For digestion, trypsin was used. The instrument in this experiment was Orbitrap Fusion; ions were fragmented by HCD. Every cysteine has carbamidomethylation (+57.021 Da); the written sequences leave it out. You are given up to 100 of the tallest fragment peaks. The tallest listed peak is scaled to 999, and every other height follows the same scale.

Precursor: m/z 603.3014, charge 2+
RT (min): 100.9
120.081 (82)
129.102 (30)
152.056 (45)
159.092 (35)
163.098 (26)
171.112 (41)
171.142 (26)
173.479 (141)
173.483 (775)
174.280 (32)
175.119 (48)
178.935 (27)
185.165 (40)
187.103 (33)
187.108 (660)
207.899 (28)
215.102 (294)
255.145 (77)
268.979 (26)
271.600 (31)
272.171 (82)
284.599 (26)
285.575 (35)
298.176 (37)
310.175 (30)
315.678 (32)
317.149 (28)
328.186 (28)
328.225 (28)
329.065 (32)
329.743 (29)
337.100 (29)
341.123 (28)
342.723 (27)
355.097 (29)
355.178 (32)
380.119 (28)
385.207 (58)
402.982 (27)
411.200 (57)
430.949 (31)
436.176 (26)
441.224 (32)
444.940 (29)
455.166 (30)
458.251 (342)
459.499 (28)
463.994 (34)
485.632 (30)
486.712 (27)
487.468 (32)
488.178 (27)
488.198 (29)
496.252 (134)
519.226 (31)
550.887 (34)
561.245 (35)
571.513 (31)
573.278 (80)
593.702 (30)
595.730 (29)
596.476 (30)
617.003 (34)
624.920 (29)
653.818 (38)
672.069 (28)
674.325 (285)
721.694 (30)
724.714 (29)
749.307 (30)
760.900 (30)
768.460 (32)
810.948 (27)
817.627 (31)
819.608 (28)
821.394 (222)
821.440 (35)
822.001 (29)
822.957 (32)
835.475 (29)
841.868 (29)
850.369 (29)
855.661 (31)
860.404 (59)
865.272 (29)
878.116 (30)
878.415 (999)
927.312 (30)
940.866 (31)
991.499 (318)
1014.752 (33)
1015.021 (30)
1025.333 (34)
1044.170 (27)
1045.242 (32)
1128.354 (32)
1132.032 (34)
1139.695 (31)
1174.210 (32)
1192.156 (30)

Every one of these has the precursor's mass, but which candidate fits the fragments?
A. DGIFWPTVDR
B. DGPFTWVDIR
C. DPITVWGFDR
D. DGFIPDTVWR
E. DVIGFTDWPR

DVIGFTDWPR, choice E. Count of matched b and y ions: 1 for A, 1 for B, 1 for C, 1 for D and 13 for E.

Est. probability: 0.99
Ions assigned:
878.415,y7
187.108,a2
458.251,y3
991.499,y8
215.102,b2
674.325,y5
821.394,y6
496.252,y8++
120.081,immonium F
272.171,y2
573.278,y4
255.145,y2-NH3
860.404,y7-H2O
385.207,b4
411.200,y6++
175.119,y1
171.112,internal IG
159.092,immonium W
441.224,y3-NH3
310.175,b3-H2O
328.186,b3